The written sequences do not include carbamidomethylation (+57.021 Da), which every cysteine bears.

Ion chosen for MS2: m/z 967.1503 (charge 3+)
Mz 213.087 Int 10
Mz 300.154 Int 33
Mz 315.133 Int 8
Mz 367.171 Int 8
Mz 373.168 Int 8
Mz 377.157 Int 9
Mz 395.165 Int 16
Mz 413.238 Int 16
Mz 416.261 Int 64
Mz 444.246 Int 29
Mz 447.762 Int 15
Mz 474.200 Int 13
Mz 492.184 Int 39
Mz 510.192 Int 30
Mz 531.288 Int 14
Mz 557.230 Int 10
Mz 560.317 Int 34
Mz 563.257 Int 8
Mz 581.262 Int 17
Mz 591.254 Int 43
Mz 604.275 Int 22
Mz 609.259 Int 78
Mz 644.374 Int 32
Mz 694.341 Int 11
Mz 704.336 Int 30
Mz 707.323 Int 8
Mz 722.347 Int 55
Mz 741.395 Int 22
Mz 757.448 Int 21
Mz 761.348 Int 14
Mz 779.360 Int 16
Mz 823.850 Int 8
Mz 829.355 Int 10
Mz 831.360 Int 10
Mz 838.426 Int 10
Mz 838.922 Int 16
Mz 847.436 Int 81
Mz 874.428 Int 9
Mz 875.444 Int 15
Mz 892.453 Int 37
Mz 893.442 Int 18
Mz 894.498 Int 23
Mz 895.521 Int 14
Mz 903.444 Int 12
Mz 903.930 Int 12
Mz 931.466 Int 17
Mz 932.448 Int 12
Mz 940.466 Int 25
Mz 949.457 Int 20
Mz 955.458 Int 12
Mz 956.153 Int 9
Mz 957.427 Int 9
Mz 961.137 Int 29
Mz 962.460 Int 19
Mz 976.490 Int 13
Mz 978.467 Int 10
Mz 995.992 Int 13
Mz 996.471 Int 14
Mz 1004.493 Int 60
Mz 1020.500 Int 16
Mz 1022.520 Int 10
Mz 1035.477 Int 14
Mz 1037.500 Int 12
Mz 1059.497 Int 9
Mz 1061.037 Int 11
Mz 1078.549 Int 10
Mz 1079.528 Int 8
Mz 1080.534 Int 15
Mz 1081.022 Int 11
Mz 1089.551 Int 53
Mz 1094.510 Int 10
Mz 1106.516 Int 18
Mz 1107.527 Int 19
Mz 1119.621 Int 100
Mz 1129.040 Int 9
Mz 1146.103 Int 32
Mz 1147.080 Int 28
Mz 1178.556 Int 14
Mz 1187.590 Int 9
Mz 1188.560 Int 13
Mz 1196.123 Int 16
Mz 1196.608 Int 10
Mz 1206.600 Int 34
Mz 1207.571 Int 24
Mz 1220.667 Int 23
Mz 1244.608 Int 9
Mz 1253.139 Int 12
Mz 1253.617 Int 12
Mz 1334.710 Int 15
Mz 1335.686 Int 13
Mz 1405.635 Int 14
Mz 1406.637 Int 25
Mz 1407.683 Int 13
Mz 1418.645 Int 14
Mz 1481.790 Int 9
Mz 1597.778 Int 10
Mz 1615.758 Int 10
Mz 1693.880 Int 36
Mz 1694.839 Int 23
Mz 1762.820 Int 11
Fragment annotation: 416.261: y4; 531.288: y5 +D; 644.374: y6 +I; 757.448: y7 +I; 894.498: y8 +H; 447.762: y8^2+; 1119.621: y10 +PQ; 560.317: y10^2+; 1220.667: y11 +T; 1334.710: y12 +N; 1481.790: y13 +F; 741.395: y13^2+; 1693.880: y15 +PD; 847.436: y15^2+; 940.466: y17^2+ +GE; 1004.493: y19^2+ +GA; 1061.037: y20^2+ +L; 1089.551: y21^2+ +G; 1146.103: y22^2+ +I; 1253.139: y24^2+ +DV; 395.165: b4; 510.192: b5 +D; 609.259: b6 +V; 722.347: b7 +I; 779.360: b8 +G; 892.453: b9 +L; 949.457: b10 +G; 1020.500: b11 +A; 1418.645: b15; 838.426: y15-18^2+; 838.922: y15-17^2+; 903.444: y16-17^2+; 995.992: y19-17^2+; 1080.534: y21-18^2+; 1081.022: y21-17^2+; 1244.608: y24-17^2+; 377.157: b4-18; 492.184: b5-18; 591.254: b6-18; 704.336: b7-18; 761.348: b8-18; 874.428: b9-18; 931.466: b10-18; 1188.560: b13-18; 1762.820: b18-18; 367.171: a4; 581.262: a6; 961.137: parent-18^3+; 213.087: internal-PD; 300.154: internal-IDA; 413.238: internal-IIDA; 474.200: internal-PDFN
Candidate: EAGHDVIGLGAGEPDFNTPQHIIDAAVR
Confidence: 0.99
Also possible: n/a
Theoretical neutral mass: 2898.4260 Da; Mass error: +1.0 ppm; Matched intensity: 67%; Bond coverage: 18 of 27; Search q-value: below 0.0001

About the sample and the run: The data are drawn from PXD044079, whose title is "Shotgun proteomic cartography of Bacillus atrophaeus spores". The sample was taken from Bacillus atrophaeus ATCC 9372. Experimental condition: strain: ATCC 9372; material: spores; extract: SDS-PAGE single band, trypsin digest. Enzyme: trypsin. Instrument | Q Exactive HF.